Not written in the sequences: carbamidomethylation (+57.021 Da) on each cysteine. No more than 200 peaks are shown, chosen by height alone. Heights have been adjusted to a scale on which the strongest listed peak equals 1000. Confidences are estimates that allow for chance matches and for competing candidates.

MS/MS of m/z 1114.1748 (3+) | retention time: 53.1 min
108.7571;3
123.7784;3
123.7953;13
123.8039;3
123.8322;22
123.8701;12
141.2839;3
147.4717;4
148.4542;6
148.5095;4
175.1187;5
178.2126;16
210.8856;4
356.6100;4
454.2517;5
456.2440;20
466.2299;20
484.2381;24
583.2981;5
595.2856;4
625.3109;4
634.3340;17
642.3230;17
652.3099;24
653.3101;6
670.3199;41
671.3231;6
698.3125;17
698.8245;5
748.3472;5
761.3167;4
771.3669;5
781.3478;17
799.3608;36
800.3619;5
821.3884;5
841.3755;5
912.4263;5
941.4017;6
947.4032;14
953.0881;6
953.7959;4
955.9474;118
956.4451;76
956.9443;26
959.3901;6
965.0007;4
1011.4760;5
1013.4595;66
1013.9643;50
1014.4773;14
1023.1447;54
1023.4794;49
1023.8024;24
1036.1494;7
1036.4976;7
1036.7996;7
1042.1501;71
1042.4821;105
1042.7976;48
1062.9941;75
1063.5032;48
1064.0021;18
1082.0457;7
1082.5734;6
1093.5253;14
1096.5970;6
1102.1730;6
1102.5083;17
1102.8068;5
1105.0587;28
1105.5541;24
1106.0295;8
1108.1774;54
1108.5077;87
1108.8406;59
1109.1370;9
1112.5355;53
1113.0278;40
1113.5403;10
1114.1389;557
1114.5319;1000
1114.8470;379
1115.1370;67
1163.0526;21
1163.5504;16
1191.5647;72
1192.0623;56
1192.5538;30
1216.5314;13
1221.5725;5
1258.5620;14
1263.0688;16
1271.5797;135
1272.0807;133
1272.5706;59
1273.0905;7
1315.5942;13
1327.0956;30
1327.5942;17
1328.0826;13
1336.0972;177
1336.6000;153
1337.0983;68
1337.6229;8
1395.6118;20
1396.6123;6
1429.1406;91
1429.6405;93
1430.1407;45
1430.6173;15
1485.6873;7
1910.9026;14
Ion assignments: 175.1187 y1 +R; 634.3340 y5; 912.4263 y7 +YD; 1258.5620 y10 +SCV; 1395.6118 y11 +H; 698.3125 y11^2; 821.3884 y13^2 +FV; 1910.9026 y16 +PTA; 955.9474 y16^2; 1013.4595 y17^2 +D; 1062.9941 y18^2 +V; 1112.5355 y19^2 +V; 1163.0526 y20^2 +T; 1191.5647 y21^2 +G; 1271.5797 y22^2 +C; 1336.0972 y23^2 +E; 1429.1406 y24^2 +W; 1485.6873 y25^2 +L; 1023.1447 y26^3 +P; 1042.1501 y27^3 +G; 484.2381 b5; 670.3199 b6 +W; 799.3608 b7 +E; 959.3901 b8 +C; 1216.5314 b11 +GTV; 1315.5942 b12 +V; 1430.6173 b13 +D; 1263.0688 y22-17^2; 1327.0956 y23-18^2; 466.2299 b5-18; 652.3099 b6-18; 781.3478 b7-18; 456.2440 a5; 642.3230 a6; 771.3669 a7; 1108.1774 prec-18^3; 454.2517 internal-GPLW; 653.3101 b6-18 13C; 671.3231 b6 13C; 698.8245 y11^2 13C; 800.3619 b7 13C; 956.4451 y16^2 13C; 956.9443 y16^2 13C2; 1013.9643 y17^2 13C; 1014.4773 y17^2 13C2; 1023.4794 y26^3 13C; 1023.8024 y26^3 13C2; 1042.4821 y27^3 13C; 1063.5032 y18^2 13C; 1064.0021 y18^2 13C2; 1108.5077 prec-18^3 13C; 1108.8406 prec-18^3 13C2; 1113.0278 y19^2 13C; 1113.5403 y19^2 13C2; 1163.5504 y20^2 13C; 1192.0623 y21^2 13C; 1192.5538 y21^2 13C2; 1272.0807 y22^2 13C; 1272.5706 y22^2 13C2; 1273.0905 y22^2 13C3; 1327.5942 y23-18^2 13C; 1328.0826 y23-18^2 13C2; 1336.6000 y23^2 13C; 1337.0983 y23^2 13C2; 1396.6123 y11 13C; 1429.6405 y24^2 13C; 1430.1407 y24^2 13C2
ID: TDGPLWECGTVVDPTAFVHSCVYDLCSVR
P(correct): 99%
Calculated monoisotopic mass: 3339.4999 Da; Precursor error: +0.8 ppm; Matched intensity: 53%; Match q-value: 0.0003; Observed mass: 3339.503 Da

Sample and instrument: The sample: run type: standard; material: synthetic tryptic peptide pool. Fragmentation by HCD; spectra measured on Orbitrap Fusion ETD. Material: synthetic peptides.